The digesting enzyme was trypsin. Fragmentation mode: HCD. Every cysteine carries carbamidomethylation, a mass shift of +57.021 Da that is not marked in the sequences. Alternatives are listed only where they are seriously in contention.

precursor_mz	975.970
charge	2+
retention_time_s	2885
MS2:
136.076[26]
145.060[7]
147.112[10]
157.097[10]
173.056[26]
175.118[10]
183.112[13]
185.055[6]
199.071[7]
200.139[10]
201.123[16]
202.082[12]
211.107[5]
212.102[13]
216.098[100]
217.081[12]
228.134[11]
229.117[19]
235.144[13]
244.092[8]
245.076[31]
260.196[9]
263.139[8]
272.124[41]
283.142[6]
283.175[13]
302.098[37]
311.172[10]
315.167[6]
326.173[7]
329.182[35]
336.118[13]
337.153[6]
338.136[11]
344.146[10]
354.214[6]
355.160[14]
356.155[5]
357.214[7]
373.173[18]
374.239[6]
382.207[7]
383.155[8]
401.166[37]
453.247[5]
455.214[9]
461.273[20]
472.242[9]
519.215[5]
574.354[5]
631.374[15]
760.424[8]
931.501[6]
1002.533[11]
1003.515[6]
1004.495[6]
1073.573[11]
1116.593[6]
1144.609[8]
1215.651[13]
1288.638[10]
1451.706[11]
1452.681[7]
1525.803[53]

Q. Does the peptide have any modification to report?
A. No, nothing to report.

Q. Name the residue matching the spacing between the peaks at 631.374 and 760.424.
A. gap=129.050; residue=glutamate (E); residue mass=129.043

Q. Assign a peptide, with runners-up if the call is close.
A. {"VGDEVYGDINEEGLSNLK": "99%"}

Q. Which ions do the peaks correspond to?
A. 272.12: b3+, 401.17: b4+, 302.10: internal-GDE, 136.08: Imm-Y, 461.27: y4+, 373.17: a4+, 631.37: y6+, 336.12: internal-YGD, 1451.71: y13+, 1288.64: y12+, 147.11: y1+, 157.10: b2+, 344.15: internal-DEV, 260.20: y2+, 383.16: b4-H2O+, 760.42: y7+, 357.21: y3-NH3+, 374.24: y3+, 1003.52: y9+, 315.17: internal-LSN, 1116.59: y10+, 574.35: y5+

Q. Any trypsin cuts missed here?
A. No site was missed.

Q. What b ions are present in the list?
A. b2, b3 and b4.

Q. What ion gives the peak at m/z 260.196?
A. Peak m/z 260.196 -> y2+: the last 2 residues (LK), charge 1+.